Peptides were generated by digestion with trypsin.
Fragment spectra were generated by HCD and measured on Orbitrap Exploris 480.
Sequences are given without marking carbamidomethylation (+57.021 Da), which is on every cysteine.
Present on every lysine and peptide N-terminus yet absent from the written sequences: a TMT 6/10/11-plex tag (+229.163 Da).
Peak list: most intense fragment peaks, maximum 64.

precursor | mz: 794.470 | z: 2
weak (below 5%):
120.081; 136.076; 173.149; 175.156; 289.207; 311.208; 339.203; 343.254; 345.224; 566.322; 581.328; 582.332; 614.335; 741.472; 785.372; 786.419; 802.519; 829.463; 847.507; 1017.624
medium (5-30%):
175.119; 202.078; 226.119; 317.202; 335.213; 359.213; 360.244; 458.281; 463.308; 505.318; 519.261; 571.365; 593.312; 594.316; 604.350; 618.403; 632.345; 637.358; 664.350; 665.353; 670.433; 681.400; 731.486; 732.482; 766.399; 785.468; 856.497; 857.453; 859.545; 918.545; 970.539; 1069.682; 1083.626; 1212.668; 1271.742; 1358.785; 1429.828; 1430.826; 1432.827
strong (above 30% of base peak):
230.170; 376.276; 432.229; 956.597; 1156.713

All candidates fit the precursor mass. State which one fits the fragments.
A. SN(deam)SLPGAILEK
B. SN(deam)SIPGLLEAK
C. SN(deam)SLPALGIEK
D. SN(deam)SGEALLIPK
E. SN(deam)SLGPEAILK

A. Count of matched b and y ions: 19 for A, 13 for B, 15 for C, 8 for D and 12 for E.

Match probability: 99%
Fragment matches: internal PGA (226.119), tag ion (230.170), a(1) (289.207), b(1) (317.202), internal LPGA (339.203), y(1) (376.276), b(2) (432.229), y(2) (505.318), b(3) (519.261), internal PGAILE (581.328), a(4) (604.350), b(4)-H2O (614.335), y(3) (618.403), b(4) (632.345), y(4) (731.486), precursor-H2O²⁺ (785.468), b(6) (786.419), y(5) (802.519), a(7) (829.463), b(7) (857.453), y(6) (859.545), y(7) (956.597), b(8) (970.539), y(8) (1069.682), b(9) (1083.626), y(9) (1156.713), b(10) (1212.668), y(10) (1271.742)